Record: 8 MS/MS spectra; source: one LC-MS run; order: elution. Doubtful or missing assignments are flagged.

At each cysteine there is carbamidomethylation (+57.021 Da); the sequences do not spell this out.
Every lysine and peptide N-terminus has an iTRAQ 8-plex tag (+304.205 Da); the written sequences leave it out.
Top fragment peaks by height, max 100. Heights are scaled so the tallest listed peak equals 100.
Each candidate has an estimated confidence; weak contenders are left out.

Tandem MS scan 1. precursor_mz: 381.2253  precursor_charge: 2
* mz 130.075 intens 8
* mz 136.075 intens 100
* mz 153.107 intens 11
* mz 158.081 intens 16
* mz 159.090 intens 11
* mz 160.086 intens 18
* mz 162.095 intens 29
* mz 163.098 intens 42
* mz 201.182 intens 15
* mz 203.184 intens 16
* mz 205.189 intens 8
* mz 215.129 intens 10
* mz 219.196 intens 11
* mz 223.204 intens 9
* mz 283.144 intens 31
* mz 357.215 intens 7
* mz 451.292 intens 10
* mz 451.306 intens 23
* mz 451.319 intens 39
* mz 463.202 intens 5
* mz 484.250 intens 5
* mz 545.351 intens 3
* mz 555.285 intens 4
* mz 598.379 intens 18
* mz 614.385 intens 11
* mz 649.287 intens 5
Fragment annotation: -
Call: none found

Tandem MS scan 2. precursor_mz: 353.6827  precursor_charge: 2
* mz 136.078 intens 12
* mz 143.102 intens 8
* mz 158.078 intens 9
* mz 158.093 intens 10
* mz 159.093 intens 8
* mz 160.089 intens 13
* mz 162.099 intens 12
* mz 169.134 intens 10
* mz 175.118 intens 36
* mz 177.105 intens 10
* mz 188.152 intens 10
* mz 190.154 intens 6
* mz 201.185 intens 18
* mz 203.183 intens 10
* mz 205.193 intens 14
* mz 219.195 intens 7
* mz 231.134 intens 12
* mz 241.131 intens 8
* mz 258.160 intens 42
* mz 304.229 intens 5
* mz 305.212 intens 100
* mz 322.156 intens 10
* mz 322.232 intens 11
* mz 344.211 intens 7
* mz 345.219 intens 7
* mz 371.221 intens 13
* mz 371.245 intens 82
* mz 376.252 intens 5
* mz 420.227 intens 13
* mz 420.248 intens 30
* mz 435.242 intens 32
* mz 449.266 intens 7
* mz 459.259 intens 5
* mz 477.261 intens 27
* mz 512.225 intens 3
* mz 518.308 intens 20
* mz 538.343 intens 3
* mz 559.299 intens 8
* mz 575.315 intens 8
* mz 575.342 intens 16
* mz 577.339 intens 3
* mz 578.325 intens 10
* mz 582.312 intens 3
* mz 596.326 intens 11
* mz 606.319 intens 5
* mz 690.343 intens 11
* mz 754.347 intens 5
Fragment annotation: -
Call: unknown

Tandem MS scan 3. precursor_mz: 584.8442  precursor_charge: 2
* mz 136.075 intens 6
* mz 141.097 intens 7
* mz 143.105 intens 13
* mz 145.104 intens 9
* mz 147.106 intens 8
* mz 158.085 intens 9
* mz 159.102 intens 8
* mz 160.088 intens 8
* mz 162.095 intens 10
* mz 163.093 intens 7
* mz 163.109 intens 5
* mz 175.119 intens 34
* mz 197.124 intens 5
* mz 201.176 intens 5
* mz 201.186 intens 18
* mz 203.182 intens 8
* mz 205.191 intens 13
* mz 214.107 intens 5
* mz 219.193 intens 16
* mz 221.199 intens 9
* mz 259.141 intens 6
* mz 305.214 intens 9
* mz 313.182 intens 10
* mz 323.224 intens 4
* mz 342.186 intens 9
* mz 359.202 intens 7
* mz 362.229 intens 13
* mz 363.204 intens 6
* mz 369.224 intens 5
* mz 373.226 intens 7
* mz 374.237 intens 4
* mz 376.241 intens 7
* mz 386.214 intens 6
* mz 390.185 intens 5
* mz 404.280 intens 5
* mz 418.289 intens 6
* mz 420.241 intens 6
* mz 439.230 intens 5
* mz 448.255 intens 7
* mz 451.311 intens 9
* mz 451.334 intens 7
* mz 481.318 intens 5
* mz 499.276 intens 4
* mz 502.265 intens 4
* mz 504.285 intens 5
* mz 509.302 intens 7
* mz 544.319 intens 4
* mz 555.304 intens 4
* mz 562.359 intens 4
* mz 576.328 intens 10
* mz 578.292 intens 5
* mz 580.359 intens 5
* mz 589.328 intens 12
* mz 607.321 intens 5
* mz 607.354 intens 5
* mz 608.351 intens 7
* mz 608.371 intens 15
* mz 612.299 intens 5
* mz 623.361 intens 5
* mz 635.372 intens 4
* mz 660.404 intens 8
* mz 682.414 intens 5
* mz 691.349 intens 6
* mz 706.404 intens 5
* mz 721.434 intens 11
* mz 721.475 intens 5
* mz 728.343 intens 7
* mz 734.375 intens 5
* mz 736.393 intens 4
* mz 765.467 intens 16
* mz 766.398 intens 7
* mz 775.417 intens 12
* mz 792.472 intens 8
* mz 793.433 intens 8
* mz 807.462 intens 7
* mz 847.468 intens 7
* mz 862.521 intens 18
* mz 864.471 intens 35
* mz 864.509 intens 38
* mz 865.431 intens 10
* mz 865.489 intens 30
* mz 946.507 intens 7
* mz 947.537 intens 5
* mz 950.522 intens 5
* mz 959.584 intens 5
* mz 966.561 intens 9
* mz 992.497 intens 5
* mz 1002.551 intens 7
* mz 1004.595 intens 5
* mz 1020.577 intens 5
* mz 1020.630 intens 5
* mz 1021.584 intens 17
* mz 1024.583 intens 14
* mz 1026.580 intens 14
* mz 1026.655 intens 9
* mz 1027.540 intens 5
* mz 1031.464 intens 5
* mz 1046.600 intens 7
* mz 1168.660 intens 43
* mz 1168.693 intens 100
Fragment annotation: 175.119 [y1] | 448.255 [y4] | 660.404 [y6] | 509.302 [b2] | 608.371 [b3] | 259.141 [y2-NH3] | 359.202 [y3-H2O] | 1168.693 [precursor] | 305.214 [whole tag]
Call: GFVIATTR
Reliability: 0.65

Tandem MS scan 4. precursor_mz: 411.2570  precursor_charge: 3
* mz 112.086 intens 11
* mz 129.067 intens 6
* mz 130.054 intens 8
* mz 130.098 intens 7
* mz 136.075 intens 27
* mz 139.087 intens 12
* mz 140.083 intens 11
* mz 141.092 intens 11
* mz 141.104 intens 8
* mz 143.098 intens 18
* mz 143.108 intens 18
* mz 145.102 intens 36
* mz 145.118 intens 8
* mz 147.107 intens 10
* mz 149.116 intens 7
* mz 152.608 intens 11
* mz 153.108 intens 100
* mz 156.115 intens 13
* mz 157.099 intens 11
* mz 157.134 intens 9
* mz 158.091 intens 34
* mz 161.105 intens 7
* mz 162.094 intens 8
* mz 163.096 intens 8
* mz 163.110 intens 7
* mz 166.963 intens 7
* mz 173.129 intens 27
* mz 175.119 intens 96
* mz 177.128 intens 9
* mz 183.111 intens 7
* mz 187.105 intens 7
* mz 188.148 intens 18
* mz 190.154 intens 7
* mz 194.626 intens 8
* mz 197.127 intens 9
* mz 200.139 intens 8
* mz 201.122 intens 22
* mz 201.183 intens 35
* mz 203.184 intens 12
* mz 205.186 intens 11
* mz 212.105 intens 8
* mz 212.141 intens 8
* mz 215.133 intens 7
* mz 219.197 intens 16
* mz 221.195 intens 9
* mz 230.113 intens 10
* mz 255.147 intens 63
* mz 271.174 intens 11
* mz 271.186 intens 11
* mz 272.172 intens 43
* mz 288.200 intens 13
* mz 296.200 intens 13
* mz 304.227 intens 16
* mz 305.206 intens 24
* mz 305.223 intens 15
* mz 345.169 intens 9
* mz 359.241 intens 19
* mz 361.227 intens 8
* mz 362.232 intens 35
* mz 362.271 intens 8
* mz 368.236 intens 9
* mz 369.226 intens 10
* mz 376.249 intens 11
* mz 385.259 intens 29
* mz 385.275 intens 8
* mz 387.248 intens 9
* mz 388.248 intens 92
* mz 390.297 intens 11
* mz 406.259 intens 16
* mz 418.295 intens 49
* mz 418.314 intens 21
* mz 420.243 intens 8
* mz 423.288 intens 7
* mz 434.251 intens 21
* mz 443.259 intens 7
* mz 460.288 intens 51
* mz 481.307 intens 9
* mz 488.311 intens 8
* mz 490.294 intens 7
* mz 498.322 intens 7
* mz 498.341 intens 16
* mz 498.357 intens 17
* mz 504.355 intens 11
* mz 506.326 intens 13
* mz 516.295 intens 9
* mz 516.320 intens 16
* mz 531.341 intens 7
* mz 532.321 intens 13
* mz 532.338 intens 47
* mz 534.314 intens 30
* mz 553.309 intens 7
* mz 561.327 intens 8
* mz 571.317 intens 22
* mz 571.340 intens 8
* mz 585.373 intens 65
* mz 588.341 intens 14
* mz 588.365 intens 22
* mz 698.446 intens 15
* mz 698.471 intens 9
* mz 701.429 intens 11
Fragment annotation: 175.119 [y1] | 272.172 [y2] | 385.259 [y3] | 498.341 [y4] | 585.373 [y5] | 698.446 [y6] | 406.259 [b1] | 534.314 [b2] | 158.091 [y1-NH3] | 255.147 [y2-NH3] | 368.236 [y3-NH3] | 481.307 [y4-NH3] | 506.326 [a2] | 112.086 [imm R-NH3]
Call: TQLSLLPR
Reliability: 0.95

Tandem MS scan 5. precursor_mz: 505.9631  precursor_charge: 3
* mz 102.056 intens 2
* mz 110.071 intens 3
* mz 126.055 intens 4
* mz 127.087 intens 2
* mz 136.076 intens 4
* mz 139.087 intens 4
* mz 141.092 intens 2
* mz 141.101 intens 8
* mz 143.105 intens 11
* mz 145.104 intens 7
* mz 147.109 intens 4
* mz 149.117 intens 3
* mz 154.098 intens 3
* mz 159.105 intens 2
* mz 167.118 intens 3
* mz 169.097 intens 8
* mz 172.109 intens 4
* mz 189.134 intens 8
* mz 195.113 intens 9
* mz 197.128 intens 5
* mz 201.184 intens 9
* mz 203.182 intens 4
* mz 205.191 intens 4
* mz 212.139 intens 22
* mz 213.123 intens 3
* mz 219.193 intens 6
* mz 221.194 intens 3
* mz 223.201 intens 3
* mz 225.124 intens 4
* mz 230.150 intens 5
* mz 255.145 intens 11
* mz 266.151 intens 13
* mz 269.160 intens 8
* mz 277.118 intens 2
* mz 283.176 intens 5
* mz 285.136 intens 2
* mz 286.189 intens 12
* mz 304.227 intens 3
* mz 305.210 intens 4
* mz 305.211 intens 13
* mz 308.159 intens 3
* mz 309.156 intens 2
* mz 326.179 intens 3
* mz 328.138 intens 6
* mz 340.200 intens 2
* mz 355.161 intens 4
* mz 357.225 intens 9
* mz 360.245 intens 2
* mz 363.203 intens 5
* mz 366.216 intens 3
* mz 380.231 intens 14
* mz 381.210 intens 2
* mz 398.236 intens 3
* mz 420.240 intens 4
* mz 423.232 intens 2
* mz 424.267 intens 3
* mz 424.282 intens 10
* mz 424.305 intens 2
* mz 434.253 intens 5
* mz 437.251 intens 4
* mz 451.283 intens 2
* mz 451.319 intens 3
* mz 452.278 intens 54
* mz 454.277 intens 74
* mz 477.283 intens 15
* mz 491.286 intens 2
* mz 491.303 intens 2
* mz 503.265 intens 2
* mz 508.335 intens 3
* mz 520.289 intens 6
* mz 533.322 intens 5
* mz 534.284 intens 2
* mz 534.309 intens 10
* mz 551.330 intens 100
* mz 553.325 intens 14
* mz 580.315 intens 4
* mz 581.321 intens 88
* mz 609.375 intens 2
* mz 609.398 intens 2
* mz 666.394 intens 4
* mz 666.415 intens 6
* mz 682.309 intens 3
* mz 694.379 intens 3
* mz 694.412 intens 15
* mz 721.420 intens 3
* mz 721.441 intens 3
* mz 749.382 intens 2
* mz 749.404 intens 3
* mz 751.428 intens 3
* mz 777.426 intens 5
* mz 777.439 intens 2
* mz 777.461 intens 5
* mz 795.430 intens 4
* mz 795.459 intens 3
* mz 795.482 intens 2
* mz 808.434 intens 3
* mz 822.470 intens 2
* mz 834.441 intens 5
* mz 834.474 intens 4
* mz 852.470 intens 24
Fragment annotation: -
Call: not identified

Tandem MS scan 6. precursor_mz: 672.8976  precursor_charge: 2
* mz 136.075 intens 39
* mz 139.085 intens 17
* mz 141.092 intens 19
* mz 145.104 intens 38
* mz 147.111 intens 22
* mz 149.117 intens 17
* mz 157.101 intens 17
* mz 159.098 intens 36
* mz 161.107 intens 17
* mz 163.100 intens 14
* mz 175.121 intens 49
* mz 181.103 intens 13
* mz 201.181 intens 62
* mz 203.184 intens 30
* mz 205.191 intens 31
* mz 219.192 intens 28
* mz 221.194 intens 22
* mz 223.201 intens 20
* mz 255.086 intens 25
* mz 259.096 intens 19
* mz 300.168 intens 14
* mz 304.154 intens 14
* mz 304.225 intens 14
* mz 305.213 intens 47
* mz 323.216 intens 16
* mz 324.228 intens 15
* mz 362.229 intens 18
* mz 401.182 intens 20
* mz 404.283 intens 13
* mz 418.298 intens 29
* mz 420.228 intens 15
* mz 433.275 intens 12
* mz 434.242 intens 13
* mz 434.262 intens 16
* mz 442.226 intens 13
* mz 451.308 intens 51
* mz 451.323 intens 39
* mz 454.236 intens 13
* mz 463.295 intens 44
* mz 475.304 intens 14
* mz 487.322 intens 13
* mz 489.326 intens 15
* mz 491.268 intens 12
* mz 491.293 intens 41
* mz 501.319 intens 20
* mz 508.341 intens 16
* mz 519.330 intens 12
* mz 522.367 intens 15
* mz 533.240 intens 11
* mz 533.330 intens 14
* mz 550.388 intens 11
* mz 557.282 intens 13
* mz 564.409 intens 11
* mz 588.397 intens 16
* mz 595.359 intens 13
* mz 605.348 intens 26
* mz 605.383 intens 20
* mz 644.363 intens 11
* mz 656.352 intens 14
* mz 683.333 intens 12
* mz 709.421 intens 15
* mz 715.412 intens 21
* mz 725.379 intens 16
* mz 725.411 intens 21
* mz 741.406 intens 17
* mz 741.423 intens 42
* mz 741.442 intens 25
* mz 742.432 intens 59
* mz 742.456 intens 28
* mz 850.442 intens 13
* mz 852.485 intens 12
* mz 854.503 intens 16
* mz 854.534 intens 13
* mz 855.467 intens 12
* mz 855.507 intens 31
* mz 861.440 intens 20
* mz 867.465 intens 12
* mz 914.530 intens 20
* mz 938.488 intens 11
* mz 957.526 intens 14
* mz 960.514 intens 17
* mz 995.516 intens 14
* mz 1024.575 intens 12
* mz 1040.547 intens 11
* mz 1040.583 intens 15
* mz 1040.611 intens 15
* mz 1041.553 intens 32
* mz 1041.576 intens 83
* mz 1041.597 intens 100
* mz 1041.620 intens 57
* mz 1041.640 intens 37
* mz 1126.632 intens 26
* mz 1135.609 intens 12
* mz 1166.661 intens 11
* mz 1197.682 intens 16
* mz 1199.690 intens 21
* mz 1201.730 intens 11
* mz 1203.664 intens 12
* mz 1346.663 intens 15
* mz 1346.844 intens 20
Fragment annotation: 175.121 [y1] | 644.363 [y5] | 741.423 [y6] | 854.503 [y7] | 491.293 [b1] | 1041.640 [b6] | 401.182 [y3-NH3] | 463.295 [a1] | 305.213 [whole tag]
Call: WIPLINER
Reliability: 0.70

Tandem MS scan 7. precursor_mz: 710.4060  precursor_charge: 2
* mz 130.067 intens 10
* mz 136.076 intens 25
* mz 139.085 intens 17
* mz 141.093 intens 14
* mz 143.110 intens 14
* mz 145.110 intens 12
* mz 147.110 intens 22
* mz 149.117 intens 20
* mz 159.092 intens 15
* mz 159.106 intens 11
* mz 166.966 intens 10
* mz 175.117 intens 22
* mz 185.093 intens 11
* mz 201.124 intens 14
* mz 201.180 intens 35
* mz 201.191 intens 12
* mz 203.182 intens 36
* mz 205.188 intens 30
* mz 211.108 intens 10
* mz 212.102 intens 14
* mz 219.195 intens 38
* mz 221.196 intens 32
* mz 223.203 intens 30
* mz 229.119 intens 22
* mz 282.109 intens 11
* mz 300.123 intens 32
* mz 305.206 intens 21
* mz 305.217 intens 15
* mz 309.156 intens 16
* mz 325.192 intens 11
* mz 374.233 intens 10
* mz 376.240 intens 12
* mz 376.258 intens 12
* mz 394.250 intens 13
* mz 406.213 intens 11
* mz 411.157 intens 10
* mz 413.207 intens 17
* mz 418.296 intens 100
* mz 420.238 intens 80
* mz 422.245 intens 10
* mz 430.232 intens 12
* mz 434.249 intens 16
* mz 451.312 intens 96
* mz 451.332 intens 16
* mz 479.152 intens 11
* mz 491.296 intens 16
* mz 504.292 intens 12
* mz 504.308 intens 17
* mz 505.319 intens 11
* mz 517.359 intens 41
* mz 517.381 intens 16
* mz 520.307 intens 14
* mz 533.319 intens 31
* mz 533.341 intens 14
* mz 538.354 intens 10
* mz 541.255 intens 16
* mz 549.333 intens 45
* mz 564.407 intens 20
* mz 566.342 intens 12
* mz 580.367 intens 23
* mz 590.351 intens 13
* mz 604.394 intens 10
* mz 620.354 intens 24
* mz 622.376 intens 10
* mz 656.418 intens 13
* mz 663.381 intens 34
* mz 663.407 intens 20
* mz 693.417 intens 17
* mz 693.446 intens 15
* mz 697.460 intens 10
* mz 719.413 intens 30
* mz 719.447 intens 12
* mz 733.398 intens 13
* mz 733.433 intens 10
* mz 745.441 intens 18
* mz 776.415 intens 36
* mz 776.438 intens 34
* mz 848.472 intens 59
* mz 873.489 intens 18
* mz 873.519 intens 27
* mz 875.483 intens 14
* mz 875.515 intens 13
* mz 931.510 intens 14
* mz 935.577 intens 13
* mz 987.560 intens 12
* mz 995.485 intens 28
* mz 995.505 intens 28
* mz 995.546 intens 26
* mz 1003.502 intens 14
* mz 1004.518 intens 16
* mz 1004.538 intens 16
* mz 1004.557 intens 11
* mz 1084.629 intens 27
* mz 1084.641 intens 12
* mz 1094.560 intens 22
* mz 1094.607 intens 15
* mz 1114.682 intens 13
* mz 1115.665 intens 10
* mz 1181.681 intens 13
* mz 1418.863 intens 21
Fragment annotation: -
Call: unknown

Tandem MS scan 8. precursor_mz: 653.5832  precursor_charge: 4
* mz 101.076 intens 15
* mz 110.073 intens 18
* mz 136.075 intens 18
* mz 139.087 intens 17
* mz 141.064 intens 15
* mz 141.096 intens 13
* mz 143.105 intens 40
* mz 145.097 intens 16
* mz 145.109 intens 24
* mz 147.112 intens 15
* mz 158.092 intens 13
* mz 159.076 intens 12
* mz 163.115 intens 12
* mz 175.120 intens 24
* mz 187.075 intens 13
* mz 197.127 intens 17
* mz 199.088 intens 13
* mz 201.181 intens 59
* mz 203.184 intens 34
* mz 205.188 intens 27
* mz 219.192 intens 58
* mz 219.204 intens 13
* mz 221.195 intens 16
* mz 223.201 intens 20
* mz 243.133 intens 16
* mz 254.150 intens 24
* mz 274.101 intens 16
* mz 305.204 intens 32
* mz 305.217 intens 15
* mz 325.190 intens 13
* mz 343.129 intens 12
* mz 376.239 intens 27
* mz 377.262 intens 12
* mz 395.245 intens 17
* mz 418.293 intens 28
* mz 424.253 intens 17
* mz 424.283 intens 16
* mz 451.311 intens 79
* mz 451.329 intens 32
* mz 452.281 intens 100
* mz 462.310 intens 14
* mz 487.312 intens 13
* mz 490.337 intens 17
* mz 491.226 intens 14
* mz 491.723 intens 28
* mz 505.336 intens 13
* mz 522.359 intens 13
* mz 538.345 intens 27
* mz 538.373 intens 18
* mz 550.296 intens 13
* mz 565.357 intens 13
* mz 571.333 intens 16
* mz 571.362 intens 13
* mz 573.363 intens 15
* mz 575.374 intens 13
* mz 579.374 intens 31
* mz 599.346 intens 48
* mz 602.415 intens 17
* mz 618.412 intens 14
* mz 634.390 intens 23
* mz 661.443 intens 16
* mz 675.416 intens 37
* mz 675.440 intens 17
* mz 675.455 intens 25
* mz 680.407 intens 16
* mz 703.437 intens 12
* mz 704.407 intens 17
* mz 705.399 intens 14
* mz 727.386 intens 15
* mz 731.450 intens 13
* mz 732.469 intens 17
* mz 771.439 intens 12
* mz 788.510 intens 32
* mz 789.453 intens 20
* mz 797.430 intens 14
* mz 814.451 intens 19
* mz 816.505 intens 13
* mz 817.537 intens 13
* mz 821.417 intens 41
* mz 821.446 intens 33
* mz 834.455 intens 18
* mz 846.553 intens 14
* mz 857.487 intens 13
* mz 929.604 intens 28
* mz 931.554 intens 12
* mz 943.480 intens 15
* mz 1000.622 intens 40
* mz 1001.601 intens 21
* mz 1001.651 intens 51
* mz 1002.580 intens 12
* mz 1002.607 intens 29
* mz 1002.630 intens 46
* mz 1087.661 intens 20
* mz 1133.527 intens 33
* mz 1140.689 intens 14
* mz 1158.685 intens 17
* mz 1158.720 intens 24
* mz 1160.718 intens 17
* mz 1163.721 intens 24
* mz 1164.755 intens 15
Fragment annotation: -
Call: not identified

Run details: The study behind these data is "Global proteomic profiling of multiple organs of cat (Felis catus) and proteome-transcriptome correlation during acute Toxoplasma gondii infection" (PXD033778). Material from Felis catus was analysed. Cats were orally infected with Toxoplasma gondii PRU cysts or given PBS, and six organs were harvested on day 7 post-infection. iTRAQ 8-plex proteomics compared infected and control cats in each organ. Sample conditions: time: 7 days post-infection. The protease used was trypsin. Instrument | TripleTOF 5600.